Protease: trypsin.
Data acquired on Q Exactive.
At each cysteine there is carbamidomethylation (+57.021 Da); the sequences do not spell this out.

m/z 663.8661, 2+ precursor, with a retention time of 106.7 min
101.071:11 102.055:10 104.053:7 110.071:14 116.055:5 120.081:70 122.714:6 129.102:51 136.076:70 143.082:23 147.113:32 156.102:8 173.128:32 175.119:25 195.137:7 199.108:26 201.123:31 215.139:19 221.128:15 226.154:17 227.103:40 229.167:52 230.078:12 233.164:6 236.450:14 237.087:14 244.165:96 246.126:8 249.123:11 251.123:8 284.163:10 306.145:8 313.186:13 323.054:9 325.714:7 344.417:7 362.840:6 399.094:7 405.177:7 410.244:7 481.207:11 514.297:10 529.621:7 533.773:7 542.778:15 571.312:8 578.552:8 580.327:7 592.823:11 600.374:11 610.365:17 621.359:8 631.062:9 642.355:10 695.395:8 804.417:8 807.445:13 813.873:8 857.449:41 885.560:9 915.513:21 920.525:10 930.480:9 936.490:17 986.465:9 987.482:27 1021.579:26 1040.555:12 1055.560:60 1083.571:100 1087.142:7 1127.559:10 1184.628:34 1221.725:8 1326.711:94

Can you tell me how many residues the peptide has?
Number of residues: 10.

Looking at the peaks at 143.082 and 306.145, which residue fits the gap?
A difference of 163.063 is observed; it matches tyrosine (Y), residue mass 163.063.

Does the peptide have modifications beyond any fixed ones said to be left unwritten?
Yes, specifically carbamylation on the N-terminus.

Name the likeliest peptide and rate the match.
[+43.0058]-VYTIRPYFPK
Probability correct: 85%

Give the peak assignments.
mz,ion
120.081,immonium F
129.102,y1-18
136.076,immonium Y
143.082,b1
147.113,y1
226.154,y2-18
244.165,y2
306.145,b2
533.773,b8-17^2+
592.823,y9^2+
807.445,y6
920.525,y7
936.490,b7
1021.579,y8
1055.560,a8
1083.571,b8
1184.628,y9
1326.711,prec